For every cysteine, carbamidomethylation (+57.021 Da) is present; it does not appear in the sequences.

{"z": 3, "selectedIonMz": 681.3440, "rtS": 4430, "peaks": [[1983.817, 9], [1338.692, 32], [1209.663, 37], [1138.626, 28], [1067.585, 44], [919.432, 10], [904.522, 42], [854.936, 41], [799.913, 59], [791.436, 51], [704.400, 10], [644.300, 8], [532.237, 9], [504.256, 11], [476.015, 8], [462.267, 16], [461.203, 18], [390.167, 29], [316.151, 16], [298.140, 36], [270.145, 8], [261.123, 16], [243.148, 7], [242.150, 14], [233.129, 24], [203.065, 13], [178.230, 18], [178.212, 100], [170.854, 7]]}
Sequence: DSLQPYEAAYLSK[+114.0429]SLSR, probability 99%
Error: -0.7 ppm
Matched intensity: 74%
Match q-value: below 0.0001
Observed mass: 2041.010 Da
Order not shown by the fragments: D1-S2, P5-Y6, S14-R17
Peak assignments: 203.065 [b(2)], 233.129 [int. PY-CO], 242.150 [int. LQ], 261.123 [int. PY], 298.140 [b(3)-H2O], 316.151 [b(3)], 390.167 [int. PYE], 461.203 [int. PYEA], 462.267 [y(4)], 532.237 [int. PYEAA], 704.400 [y(5)], 791.436 [y(6)], 799.913 [y(13)++], 854.936 [y(14)-H2O++], 904.522 [y(7)], 1067.585 [y(8)], 1138.626 [y(9)], 1209.663 [y(10)], 1338.692 [y(11)]

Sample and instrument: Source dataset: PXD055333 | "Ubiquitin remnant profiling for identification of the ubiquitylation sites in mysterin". Sample species: Homo sapiens. Recorded for this sample: strain: HEK293T; material: cells; genotype: mysterin RING finger mutant (H4014N) overexpression; extract: K-ε-GG ubiquitin remnant peptide enrichment. The proteins were cleaved with trypsin. These are HCD spectra acquired on Orbitrap Fusion Lumos.